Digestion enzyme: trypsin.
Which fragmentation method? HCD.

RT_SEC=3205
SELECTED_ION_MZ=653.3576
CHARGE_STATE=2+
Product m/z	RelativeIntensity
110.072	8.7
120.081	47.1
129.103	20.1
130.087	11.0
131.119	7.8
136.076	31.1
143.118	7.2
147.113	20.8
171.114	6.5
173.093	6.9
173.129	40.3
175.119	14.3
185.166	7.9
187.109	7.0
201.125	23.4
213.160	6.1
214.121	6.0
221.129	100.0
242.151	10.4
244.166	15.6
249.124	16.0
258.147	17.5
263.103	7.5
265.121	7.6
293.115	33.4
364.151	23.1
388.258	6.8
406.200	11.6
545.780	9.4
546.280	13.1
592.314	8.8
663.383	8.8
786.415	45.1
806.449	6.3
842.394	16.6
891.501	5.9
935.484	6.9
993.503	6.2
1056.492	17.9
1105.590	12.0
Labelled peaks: 129.103 is y1-H2O; 130.087 is y1-NH3; 147.113 is y1; 173.129 is a2; 201.125 is b2; 214.121 is internal GGV; 258.147 is b3; 592.314 is y6; 806.449 is y8; 935.484 is y9; 1105.590 is y11
Ranking:
- SIGLETLGGVMTK: very likely, 85%
- SLGLETLGGVMTK: long shot, 15%
Mass alone cannot separate the I and L versions.
Modifications: none; Molecular formula: C56H100N14O19S; Precursor error: -0.3 ppm; Share of listed intensity explained: 26%; Cleavages seen: 6 of 12; Order not fixed by the main ion series: S1-I2, T6-L7, G8-T12